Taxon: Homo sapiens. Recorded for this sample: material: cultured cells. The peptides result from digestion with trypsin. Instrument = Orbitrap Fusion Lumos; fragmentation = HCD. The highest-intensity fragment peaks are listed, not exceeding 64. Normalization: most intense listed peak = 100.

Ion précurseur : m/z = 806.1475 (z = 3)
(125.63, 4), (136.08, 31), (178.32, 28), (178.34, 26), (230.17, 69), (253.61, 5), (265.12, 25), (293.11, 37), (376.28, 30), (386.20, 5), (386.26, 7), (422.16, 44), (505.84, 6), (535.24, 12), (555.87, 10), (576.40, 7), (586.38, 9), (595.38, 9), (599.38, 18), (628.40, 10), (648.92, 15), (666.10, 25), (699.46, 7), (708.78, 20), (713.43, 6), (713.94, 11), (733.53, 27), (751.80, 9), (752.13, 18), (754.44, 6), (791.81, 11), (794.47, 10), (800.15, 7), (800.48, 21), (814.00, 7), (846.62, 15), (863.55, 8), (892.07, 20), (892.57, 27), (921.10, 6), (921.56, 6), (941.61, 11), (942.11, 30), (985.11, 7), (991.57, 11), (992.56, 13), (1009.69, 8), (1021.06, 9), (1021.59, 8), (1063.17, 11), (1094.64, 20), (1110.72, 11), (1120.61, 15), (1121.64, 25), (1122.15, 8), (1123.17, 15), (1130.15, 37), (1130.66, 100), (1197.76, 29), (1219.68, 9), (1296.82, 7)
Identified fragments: {"376.28": "y1", "733.53": "y2", "846.62": "y3", "1009.69": "y4", "1110.72": "y5", "555.87": "y5++", "1197.76": "y6", "599.38": "y6++", "1296.82": "y7", "648.92": "y7++", "713.43": "y8++", "892.07": "y9++", "941.61": "y10++", "708.78": "y12+++", "751.80": "y13+++", "293.11": "b2", "422.16": "b3", "535.24": "b4", "991.57": "b6", "1120.61": "b7", "1219.68": "b8", "265.12": "a2", "800.15": "precursor-H2O+++", "800.48": "precursor-NH3+++", "586.38": "internal VK[TMT6plex]E", "699.46": "internal EIVK[TMT6plex]", "136.08": "imm Y", "230.17": "intact tag", "752.13": "y13+++ 13C", "892.57": "y9++ 13C"}
First choice: YEEIVK[TMT6plex]EVSTYIK[TMT6plex]K[TMT6plex]
Reliability: secure
Not ruled out: none in contention
Monoisotopic mass: 2415.4233 Da; Mass error: -1.1 ppm; Share of listed intensity explained: 55%; Bonds covered: 13 of 13; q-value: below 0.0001; Measured neutral mass: 2415.421 Da; Residues the ladder does not order: none